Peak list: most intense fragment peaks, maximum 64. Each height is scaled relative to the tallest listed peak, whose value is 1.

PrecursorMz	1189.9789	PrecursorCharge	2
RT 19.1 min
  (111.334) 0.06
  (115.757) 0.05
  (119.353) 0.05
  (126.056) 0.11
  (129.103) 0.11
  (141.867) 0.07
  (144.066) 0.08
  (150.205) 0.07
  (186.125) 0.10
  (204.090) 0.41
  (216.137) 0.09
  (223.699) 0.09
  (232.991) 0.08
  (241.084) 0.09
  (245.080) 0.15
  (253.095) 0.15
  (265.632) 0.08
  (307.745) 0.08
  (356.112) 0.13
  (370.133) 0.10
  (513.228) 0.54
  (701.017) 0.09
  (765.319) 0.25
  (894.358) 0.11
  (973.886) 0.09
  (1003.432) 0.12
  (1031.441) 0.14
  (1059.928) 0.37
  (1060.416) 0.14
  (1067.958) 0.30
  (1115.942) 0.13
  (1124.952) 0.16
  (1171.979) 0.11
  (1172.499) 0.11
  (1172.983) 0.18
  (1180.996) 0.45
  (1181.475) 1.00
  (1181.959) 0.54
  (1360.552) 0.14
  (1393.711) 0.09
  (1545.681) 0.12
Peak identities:
186.125: int(GK)
245.080: b2
253.095: int(HD)
356.112: b3-H2O
513.228: y4
765.319: y6
894.358: y7
1003.432: y17^2+
1031.441: y8
1059.928: b18^2+
1067.958: y18^2+
1115.942: b19-NH3^2+
1180.996: parent-H2O^2+
1181.475: parent-NH3^2+
1360.552: y11
1545.681: y13
Best hit: EDEEETTGKAEEHEHDHDEL - 90%
Mods: none
Chemical formula: C95H139N27O45
Matched intensity: 57%
Bond coverage: 9 of 19
Organism: Diaphorina citri
Measured neutral mass: 2377.943 Da

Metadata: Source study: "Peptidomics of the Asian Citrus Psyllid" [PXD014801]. The sample comes from Diaphorina citri. These peptides were analyzed without prior protease digestion. The measurements were made on Orbitrap Fusion Lumos.